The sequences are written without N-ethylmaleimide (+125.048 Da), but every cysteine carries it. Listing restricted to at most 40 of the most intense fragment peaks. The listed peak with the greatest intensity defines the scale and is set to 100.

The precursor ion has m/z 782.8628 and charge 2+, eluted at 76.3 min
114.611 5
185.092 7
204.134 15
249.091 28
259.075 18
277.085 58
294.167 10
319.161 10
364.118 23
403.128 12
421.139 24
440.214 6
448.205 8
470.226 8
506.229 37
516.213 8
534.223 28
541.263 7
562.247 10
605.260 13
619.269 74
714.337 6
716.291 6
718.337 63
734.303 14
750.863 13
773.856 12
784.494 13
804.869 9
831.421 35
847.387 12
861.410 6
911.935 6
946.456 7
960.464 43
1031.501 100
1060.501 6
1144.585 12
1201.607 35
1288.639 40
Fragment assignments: y2 +GK = 204.134, y3 +D = 319.161, y4 +E = 448.205, y5 +N = 562.247, y6 +G = 619.269, y7 +V = 718.337, y8 +I = 831.421, y9 +E = 960.464, y10 +A = 1031.501, y11 +I = 1144.585, y12 +G = 1201.607, y13 +S = 1288.639, b2 +M(ox)E = 277.085, b3 +S = 364.118, b4 +G = 421.139, b5 +I = 534.223, b6 +A = 605.260, b7 +E = 734.303, b8 +I = 847.387, b9 +V = 946.456, b2-H2O = 259.075, b4-H2O = 403.128, b5-CH4SO = 470.226, b5-H2O = 516.213, b6-CH4SO = 541.263, b7-H2O = 716.291, a2 = 249.091, a5 = 506.229, prec-CH4SO++ = 750.863, prec-H2O++ = 773.856
Interpretation: M(ox)ESGIAEIVGNEDGK (0.99)
Chemical formula: C63H105N17O27S | Calculated monoisotopic mass: 1563.7087 Da | Matched intensity: 91%

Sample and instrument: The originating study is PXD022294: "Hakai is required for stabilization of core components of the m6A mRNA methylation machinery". The sample under study is from Drosophila melanogaster. Sample details: strain: S2R+; material: cells; silac mix: Hakai knockdown (heavy) vs lacZ control knockdown (light), forward. Enzyme used for proteolysis: trypsin. Recorded with HCD fragmentation (instrument: Q Exactive Plus).